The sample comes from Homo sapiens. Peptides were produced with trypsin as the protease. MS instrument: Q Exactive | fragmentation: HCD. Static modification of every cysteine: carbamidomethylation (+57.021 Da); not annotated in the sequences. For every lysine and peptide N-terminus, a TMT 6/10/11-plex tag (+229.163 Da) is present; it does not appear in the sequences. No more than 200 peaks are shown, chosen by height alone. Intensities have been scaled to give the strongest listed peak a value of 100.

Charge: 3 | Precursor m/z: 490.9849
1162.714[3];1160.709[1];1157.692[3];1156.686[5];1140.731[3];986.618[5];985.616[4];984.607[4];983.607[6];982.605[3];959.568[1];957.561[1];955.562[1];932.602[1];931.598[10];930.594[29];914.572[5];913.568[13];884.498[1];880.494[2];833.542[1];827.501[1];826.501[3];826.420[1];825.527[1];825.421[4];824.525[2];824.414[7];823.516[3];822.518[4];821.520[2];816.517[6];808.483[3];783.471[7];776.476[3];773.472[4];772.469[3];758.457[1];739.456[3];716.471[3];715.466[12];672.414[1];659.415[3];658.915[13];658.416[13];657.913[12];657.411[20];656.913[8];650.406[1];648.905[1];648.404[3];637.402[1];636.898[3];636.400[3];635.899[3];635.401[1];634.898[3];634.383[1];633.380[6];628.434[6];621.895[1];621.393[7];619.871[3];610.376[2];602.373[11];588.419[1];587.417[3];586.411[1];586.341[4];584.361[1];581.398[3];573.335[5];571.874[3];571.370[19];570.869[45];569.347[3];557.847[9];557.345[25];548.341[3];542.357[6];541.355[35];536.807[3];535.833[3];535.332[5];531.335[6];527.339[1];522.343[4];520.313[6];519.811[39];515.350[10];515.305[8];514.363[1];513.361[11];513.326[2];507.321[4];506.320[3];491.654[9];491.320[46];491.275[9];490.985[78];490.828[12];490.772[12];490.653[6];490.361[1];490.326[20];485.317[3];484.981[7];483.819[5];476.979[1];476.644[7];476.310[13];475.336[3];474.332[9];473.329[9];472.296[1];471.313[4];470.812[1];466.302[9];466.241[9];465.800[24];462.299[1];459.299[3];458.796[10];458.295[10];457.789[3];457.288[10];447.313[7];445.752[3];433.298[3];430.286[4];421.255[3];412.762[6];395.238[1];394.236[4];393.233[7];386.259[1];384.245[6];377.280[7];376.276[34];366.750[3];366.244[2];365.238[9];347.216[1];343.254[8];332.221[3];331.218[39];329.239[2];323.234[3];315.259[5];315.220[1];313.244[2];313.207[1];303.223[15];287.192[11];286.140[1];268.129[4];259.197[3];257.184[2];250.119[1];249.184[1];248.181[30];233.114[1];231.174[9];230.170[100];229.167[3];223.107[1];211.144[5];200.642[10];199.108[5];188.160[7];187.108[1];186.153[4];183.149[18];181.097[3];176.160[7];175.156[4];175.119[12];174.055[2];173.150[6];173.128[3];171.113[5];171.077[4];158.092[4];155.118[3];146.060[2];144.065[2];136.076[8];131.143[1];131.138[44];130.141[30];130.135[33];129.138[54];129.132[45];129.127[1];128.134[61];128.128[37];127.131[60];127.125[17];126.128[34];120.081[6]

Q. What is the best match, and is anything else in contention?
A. TPIPTSLRK
P(correct): 0.99

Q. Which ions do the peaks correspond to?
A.
  126.128 reporter
  127.125 reporter
  127.131 reporter
  128.128 reporter
  128.134 reporter
  129.127 reporter
  129.132 reporter
  129.138 reporter
  130.135 reporter
  130.141 reporter
  131.138 reporter
  131.143 reporter
  230.170 intact tag
  231.174 intact tag 13C
  268.129 internal PTS-H2O
  286.140 internal PTS
  303.223 a1
  323.234 y3^2
  331.218 b1
  332.221 b1 13C
  366.750 y4^2
  376.276 y1
  377.280 y1 13C
  457.288 y6-NH3^2
  457.789 y6-NH3^2 13C
  465.800 y6^2
  466.302 y6^2 13C
  484.981 precursor-H2O^3
  485.317 precursor-H2O^3 13C
  490.985 precursor^3
  491.320 precursor^3 13C
  491.654 precursor^3 13C2
  513.361 a3
  514.363 y2-H2O
  515.350 y2-NH3
  522.343 y7^2
  541.355 b3
  542.357 b3 13C
  548.341 b8^2
  570.869 y8^2
  571.370 y8^2 13C
  571.874 y8^2 13C2
  628.434 y3-NH3
  715.466 y4-NH3
  716.471 y4-NH3 13C
  739.456 b5
  808.483 b6-H2O
  816.517 y5-NH3
  833.542 y5
  913.568 y6-NH3
  914.572 y6-NH3 13C
  930.594 y6
  931.598 y6 13C
  932.602 y6 13C2
  1140.731 y8